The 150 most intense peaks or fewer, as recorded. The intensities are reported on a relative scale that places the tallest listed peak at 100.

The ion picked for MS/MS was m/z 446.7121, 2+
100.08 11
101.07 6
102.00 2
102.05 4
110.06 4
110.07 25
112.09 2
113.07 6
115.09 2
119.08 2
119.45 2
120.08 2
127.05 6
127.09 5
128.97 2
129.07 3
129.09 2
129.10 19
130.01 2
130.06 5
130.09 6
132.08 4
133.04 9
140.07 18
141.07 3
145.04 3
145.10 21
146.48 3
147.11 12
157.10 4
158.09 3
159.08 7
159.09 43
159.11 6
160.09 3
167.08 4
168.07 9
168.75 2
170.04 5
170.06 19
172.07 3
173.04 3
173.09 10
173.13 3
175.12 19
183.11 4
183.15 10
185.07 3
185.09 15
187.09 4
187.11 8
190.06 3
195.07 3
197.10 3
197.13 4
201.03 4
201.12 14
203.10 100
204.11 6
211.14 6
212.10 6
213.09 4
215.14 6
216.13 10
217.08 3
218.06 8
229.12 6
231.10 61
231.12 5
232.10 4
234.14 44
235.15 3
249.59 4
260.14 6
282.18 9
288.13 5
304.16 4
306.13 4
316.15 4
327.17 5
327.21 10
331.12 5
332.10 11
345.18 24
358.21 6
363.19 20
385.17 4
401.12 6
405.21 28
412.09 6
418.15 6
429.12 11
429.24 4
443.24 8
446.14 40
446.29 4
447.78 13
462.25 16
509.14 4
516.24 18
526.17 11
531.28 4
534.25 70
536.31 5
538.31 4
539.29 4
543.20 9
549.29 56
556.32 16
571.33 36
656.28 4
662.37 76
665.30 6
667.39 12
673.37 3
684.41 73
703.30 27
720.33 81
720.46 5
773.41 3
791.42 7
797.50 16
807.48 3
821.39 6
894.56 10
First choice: ATWETER
Confidence in the match: almost certain
PTMs: none; Theoretical neutral mass: 891.4086 Da; Precursor error: +1.1 ppm; Matched intensity: 22%; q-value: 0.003; Observed mass: 891.410 Da; Order not shown by the fragments: A1-T2
Assignments:
175.12	y1
304.16	y2
405.21	y3
534.25	y4
720.33	y5
173.09	b2
158.09	y1-NH3
516.24	y4-H2O
703.30	y5-NH3
145.10	a2
102.05	E immonium
112.09	R-NH3 immonium
159.09	W immonium
160.09	W immonium 13C

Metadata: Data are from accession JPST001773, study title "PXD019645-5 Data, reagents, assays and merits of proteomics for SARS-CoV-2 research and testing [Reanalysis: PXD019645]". Deep-scale proteomes of cell line models used in SARS-CoV-2 research (Calu-3, Caco-2, ACE2-transfected A549, Vero E6) and proteome changes upon viral infection of Vero E6 cells, reanalysed here. Cell lysate digested and fractionated offline (about 48 fractions); fractions analysed by LC-MS/MS on an Orbitrap Fusion Lumos, processed with MaxQuant. The proteins underwent trypsin digestion. Spectra were acquired on Orbitrap Fusion Lumos.